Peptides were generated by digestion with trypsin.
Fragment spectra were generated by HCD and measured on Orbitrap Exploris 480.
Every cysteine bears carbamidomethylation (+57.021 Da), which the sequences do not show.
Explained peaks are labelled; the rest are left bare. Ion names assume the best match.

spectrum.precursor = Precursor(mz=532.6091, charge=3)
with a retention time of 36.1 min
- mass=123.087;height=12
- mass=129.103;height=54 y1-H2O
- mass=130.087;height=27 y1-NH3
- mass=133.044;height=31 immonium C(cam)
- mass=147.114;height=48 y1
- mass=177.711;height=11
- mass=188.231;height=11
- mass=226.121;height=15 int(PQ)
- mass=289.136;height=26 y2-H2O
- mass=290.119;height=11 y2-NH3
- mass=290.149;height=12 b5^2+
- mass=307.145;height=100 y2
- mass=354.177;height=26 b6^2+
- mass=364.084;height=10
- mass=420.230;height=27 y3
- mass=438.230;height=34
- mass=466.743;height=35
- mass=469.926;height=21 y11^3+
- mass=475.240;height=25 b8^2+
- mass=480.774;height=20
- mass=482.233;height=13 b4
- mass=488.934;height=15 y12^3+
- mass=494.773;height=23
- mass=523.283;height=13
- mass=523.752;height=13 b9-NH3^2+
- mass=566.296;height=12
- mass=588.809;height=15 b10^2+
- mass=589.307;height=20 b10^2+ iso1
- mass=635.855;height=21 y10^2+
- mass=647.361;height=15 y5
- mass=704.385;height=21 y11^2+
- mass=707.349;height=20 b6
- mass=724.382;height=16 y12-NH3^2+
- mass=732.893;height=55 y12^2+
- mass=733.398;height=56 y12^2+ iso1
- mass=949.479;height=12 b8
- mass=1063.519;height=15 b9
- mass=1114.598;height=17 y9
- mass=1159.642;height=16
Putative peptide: MGHRPQLENLLCK (99%)
Modifications: only the fixed ones | Monoisotopic mass: 1594.8072 Da | Bond coverage: 11 of 12 | Neutral mass: 1594.805 Da | Cleavage: one end was not made by the enzyme